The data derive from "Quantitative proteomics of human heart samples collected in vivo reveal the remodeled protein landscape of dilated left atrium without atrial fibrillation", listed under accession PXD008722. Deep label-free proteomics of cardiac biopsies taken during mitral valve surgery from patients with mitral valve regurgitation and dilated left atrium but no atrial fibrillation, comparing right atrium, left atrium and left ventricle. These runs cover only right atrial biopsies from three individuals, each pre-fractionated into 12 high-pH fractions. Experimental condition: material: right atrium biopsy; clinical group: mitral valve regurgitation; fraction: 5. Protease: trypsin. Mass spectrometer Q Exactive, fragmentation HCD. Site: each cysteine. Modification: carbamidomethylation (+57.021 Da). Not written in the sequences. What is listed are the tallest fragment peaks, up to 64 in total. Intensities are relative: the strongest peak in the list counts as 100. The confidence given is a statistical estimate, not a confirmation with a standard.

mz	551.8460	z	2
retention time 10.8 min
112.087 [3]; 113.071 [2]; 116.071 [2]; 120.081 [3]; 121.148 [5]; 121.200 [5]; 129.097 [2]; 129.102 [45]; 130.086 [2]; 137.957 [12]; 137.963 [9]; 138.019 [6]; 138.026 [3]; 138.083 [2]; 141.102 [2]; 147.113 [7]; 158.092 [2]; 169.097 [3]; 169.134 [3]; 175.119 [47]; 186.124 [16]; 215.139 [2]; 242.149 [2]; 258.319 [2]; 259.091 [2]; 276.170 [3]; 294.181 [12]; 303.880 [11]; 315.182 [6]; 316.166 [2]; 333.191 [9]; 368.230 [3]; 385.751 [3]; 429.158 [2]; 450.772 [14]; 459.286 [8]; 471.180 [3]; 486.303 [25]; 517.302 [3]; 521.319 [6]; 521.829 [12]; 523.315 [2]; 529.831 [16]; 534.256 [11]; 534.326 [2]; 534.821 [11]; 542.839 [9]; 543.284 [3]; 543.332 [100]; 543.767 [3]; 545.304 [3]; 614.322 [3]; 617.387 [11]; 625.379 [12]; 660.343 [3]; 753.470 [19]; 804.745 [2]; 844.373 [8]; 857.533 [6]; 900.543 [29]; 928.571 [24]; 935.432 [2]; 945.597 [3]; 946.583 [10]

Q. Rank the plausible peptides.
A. GKFKRPTLR - 0.90

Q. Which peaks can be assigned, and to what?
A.
ion	m/z
imm. R-NH3	112.087
imm. F	120.081
y1-NH3	158.092
b2-NH3	169.097
y1	175.119
b2	186.124
int TL	215.139
int KF	276.170
b3-H2O	315.182
b3-NH3	316.166
b3	333.191
y6^2	385.751
y7-NH3^2	450.772
y7^2	459.286
y4	486.303
prec-H2O^2	542.839
prec-NH3^2	543.332
b5	617.387
y5-NH3	625.379
y6-NH3	753.470
y7-NH3	900.543
b8	928.571

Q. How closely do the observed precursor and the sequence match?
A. The deviation from the calculated m/z of 551.8458 is +0.3 ppm.

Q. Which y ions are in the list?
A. y1, y4, y6 and y7.

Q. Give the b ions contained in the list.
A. b2, b3, b5 and b8.